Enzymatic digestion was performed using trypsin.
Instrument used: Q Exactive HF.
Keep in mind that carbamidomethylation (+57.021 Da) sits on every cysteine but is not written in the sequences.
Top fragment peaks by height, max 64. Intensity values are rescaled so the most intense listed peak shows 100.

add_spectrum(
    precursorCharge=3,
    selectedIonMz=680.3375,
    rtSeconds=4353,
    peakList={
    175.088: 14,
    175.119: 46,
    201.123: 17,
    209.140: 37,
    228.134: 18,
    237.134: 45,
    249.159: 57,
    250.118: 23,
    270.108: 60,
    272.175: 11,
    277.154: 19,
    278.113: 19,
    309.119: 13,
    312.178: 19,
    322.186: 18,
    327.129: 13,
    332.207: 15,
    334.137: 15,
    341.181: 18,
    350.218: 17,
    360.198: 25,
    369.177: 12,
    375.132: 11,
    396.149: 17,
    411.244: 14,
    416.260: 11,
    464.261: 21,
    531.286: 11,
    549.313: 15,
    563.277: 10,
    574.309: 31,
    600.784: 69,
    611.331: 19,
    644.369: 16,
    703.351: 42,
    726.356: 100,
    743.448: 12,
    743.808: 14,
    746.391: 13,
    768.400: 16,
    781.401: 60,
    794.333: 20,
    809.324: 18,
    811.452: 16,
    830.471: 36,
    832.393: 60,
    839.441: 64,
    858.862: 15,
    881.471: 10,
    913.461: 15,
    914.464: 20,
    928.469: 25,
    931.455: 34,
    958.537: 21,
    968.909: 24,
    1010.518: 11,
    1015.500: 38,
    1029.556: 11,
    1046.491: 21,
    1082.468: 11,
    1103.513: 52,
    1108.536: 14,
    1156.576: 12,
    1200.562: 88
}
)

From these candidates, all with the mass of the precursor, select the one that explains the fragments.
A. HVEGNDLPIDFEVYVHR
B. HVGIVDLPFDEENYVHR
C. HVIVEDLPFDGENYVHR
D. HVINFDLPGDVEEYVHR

Best fit: D

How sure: near certain, 99%
Matched peaks:
175.119: y1
312.178: y2
411.244: y3
574.309: y4
703.351: y5
832.393: y6
931.455: y7
1046.491: y8
1103.513: y9
1200.562: y10
600.784: y10++
237.134: b2
350.218: b3
464.261: b4
611.331: b5
726.356: b6
839.441: b7
1108.536: b10
332.207: b3-H2O
209.140: a2
228.134: int IN
270.108: int PGD
369.177: int PGDV